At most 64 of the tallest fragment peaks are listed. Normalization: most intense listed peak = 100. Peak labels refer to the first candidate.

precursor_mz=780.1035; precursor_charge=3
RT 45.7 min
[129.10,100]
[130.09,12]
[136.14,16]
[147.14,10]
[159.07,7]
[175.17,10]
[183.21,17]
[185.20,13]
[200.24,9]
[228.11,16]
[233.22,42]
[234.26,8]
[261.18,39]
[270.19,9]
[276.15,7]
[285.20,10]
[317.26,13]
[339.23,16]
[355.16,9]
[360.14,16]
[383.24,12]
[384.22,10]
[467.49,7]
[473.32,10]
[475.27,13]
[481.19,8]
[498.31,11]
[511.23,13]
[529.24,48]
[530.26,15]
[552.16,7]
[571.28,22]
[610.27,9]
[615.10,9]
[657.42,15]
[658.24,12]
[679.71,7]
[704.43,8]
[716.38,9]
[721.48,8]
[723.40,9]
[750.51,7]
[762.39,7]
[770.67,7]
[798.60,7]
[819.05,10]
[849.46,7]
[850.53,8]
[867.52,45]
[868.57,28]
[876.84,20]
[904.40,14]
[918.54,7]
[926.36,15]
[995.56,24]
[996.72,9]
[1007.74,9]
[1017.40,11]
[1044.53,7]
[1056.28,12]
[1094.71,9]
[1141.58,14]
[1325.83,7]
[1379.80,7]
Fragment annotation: 147.14: y1 +K, 317.26: y3 +GI, 159.07: y3 2+, 529.24: y5 +PN(+0.98), 657.42: y6 +K, 867.52: y8 +PL, 995.56: y9 +K, 498.31: y9 2+, 1094.71: y10 +V, 819.05: y15 2+, 876.84: y16 2+ +D, 926.36: y17 2+ +V, 1007.74: y18 2+ +Y, 1056.28: y19 2+ +P, 704.43: y19 3+, 228.11: b2 +KV, 481.19: b8 2+, 1017.40: b9 +G, 129.10: y1-H2O, 511.23: y5-H2O, 849.46: y8-H2O, 850.53: y8-NH3, 200.24: a2, 136.14: imm. Y, 530.26: y5 13C, 868.57: y8 13C, 996.72: y9 13C
Proposed peptide: KVPYVDEEGNLVKPLKPN(+0.98)GIK (confidence 98%)
PTMs: deamidation on N18 | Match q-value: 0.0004 | Organism: Homo sapiens | Order not shown by the fragments: K1-V2, N10-L11, P14-L15, P17-N18, G19-I20

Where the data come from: In terms of species, the sample is from Homo sapiens. Conditions of this sample: run type: fraction series; strain: HCCLM3; material: cultured cells; health: hepatocellular carcinoma; medium: DMEM with 10% fetal bovine serum; extract: whole-cell lysate tryptic peptides, high-pH reversed-phase fractionated; fraction: 5. The digesting enzyme was trypsin. Spectra were acquired by HCD fragmentation; the instrument was Q Exactive HF. Fragment m/z values are accurate only to about 0.5.